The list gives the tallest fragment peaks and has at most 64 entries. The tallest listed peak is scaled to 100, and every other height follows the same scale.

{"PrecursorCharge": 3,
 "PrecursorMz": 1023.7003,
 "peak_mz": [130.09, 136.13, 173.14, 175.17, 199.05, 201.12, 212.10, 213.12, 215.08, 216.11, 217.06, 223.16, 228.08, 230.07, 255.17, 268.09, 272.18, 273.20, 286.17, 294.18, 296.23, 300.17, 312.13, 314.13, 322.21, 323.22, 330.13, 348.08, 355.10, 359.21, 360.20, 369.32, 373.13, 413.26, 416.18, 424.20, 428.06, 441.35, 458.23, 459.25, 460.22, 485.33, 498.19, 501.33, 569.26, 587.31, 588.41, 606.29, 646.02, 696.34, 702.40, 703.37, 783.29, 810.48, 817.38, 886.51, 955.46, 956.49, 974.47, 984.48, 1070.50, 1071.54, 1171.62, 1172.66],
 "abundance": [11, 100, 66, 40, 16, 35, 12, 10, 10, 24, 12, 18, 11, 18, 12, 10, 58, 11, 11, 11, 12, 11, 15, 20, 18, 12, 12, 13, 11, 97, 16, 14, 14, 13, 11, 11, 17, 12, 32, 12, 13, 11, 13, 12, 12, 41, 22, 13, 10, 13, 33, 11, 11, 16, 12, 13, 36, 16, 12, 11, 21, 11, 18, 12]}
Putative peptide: SISQS(ph)S(ph)TDSYSSAASYTDSS(ph)DDEVSPR - long shot or SISQSSTDS(ph)YSSAASYT(ph)DSS(ph)DDEVSPR - long shot or SISQSSTDS(ph)YSSAAS(ph)YTDSS(ph)DDEVSPR - long shot or SISQS(ph)ST(ph)DSYSSAASYTDSS(ph)DDEVSPR - long shot
These differ only in where the modification sits.
Observed mass: 3068.079 Da
Peaks accounted for for the leading candidate: 136.13 Imm-Y | 173.14 a2 | 175.17 y1 | 201.12 b2 | 255.17 y2-NH3 | 272.18 y2 | 294.18 y5^2 | 359.21 y3 | 360.20 y3 isotope | 416.18 b4 | 458.23 y4 | 459.25 y4 isotope | 485.33 b5-H3PO4 | 587.31 y5 | 702.40 y6 | 703.37 y6 isotope | 810.48 b15^2 | 817.38 y7 | 955.46 b9-H3PO4 | 956.49 b9-H3PO4 isotope | 984.48 y8

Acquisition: The biological material was derived from Mus musculus. Which instrument? Orbitrap Fusion Lumos. Expect fragment mass errors of up to 0.5 m/z.